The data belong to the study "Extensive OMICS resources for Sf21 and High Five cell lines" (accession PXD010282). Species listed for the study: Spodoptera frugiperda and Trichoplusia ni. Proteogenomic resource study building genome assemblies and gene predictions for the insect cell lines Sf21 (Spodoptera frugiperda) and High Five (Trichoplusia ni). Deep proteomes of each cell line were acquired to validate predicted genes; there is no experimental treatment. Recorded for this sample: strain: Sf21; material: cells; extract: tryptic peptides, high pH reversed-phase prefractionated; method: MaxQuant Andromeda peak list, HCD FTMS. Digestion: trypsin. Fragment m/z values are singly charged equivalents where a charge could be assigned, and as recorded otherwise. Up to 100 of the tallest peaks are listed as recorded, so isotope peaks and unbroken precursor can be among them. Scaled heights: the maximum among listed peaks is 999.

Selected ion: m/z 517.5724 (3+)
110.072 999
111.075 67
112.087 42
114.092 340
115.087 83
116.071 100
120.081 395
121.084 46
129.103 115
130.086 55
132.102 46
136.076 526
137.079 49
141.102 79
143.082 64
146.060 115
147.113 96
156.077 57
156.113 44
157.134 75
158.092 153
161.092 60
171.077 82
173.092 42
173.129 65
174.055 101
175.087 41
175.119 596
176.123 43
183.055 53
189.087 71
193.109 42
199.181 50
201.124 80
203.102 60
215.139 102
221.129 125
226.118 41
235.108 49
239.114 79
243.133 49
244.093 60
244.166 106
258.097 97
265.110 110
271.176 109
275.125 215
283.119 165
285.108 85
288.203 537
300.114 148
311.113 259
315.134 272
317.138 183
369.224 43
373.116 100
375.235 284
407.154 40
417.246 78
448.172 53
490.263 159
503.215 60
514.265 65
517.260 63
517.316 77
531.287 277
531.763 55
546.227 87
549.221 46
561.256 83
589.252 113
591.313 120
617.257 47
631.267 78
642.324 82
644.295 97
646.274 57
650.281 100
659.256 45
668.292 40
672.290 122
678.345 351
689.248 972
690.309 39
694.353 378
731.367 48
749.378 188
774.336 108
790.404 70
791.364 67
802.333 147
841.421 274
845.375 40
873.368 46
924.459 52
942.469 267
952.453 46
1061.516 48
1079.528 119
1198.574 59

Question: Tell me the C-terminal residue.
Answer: Arginine, i.e. R.

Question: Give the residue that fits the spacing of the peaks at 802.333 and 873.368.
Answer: A gap of 71.035 fits alanine (A), residue mass 71.037.

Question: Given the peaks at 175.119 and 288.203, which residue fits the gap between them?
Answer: For a gap of 113.084, the match is leucine or isoleucine (L/I), with residue mass 113.084.

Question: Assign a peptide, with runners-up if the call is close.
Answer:
1) C[+57.0215]RPC[+57.0215]DLASTDSIR: 99%

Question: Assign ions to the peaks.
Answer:
112.087  Imm-R-17
158.092  y1-17
175.119  y1
176.123  y1+i
271.176  y2-17
288.203  y2
300.114  b2-17
317.138  b2
373.116  internal PC[+57.0215]D
375.235  y3
490.263  y4
591.313  y5
678.345  y6
689.248  b5
731.367  y7-18
749.378  y7
774.336  a6
802.333  b6
845.375  a7
873.368  b7

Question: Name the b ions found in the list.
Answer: b2, b5, b6 and b7.

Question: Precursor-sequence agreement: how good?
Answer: The expected m/z is 517.5732, making the error -1.5 ppm.

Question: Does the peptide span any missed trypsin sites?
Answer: No site was missed.

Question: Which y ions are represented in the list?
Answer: y1, y2, y3, y4, y5, y6 and y7.